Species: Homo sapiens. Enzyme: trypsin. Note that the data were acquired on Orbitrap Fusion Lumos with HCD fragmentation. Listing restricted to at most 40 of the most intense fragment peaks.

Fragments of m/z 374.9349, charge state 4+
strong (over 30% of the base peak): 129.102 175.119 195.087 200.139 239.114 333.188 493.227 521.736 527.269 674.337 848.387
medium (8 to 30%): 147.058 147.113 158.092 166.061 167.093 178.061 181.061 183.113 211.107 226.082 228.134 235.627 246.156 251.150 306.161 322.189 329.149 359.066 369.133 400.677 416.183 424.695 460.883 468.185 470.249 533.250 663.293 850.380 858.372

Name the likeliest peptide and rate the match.
VQNIGHC(pam)FGHSAR (probable)

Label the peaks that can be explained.
175.119: y1 | 246.156: y2 | 333.188: y3 | 470.249: y4 | 235.627: y4(2+) | 527.269: y5 | 674.337: y6 | 848.387: y7 | 424.695: y7(2+) | 493.227: y8(2+) | 329.149: y8(3+) | 521.736: y9(2+) | 228.134: b2 | 158.092: y1-NH3 | 416.183: y7-NH3(2+) | 211.107: b2-NH3 | 200.139: a2 | 167.093: internal-GH-CO | 195.087: internal-GH | 369.133: internal-GHC(pam)

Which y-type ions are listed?
y1, y2, y3, y4, y5, y6, y7, y8 and y9.

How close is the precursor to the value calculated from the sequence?
The expected m/z is 374.9348, making the error +0.2 ppm.